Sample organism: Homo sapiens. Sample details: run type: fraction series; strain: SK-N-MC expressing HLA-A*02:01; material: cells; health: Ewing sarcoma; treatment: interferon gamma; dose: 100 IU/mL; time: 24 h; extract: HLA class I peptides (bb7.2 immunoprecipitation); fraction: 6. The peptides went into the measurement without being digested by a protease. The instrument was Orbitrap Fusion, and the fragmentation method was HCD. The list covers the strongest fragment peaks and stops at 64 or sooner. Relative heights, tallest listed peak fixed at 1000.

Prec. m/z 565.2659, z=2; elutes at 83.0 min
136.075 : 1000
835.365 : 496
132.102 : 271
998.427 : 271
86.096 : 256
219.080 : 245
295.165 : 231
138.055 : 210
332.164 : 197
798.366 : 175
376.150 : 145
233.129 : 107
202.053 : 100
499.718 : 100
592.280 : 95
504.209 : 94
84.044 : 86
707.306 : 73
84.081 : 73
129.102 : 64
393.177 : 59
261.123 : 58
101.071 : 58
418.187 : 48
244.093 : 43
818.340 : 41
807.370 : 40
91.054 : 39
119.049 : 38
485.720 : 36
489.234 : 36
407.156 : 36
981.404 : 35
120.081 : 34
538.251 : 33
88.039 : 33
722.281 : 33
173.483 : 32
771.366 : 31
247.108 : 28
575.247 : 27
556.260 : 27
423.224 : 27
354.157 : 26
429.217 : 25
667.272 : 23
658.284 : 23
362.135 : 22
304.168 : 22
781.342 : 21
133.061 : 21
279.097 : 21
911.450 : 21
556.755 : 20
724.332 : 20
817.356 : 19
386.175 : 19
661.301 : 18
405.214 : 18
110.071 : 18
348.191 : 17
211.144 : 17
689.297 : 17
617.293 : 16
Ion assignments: 132.102 is y1; 295.165 is y2; 423.224 is y3; 538.251 is y4; 798.366 is y6; 911.450 is y7; 219.080 is b2; 332.164 is b3; 429.217 is b4; 592.280 is b5; 707.306 is b6; 835.365 is b7; 998.427 is b8; 405.214 is y3-H2O; 781.342 is y6-NH3; 689.297 is b6-H2O; 771.366 is b7-CH4SO; 817.356 is b7-H2O; 818.340 is b7-NH3; 981.404 is b8-NH3; 304.168 is a3; 807.370 is a7; 556.260 is prec-H2O^2+; 556.755 is prec-NH3^2+; 211.144 is internal-LP; 233.129 is internal-PY-CO; 244.093 is internal-DQ; 261.123 is internal-PY; 279.097 is internal-YD; 376.150 is internal-PYD; 407.156 is internal-YDQ; 489.234 is internal-LPYD; 504.209 is internal-PYDQ; 667.272 is internal-PYDQY; 84.044 is immonium Q-NH3; 86.096 is immonium L/I; 88.039 is immonium D; 101.071 is immonium Q; 136.075 is immonium Y
Peptide call: AM[Oxidation]LPYDQYL
Match confidence: confident
Runners-up: -
Monoisotopic mass: 1128.5161 Da | Share of listed intensity explained: 80% | Bond coverage: 7 of 8 | Protein: Glucose-6-phosphate isomerase (GPI, P06744) | Residues: 337-345 | Taxon: Homo sapiens | Observed mass: 1128.517 Da | Stretches of unproven order: A1-M2